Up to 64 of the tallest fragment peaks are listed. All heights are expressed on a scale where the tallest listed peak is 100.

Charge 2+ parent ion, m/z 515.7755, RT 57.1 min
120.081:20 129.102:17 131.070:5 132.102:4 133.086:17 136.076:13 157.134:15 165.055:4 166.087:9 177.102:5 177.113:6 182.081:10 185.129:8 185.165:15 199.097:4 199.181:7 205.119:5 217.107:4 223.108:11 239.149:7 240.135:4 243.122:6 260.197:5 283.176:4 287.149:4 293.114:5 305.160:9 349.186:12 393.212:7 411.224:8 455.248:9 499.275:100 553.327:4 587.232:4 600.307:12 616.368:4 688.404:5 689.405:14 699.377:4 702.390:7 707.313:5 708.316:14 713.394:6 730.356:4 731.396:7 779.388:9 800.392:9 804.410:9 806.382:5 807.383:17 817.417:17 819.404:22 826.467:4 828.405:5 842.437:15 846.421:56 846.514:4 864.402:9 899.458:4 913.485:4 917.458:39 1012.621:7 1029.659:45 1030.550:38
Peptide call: LADDLNEKI
Estimated confidence: 0.99
Alternatives: none
Modifications: none; Chemical formula: C44H75N11O17; Matched intensity: 24%; Cleavages seen: 6 of 8; Measured neutral mass: 1029.536 Da; Residues whose order the peaks leave open: L5-E7
Fragment matches: y1 at 132.102 | a2 at 157.134 | b2 at 185.129 | y2 at 260.197 | y5 at 616.368 | y6 at 731.396 | y7-H2O at 828.405 | y7 at 846.421 | y8 at 917.458 | p at 1030.550

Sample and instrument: The specimen is from Homo sapiens. Conditions of this sample: material: primary tumor tissue (colon); clinical group: colorectal adenocarcinoma; extract: HLA class I peptides (W6/32 immunoprecipitation). The analysis was done without digesting the sample with a protease. Instrument for these spectra: Orbitrap Ascend.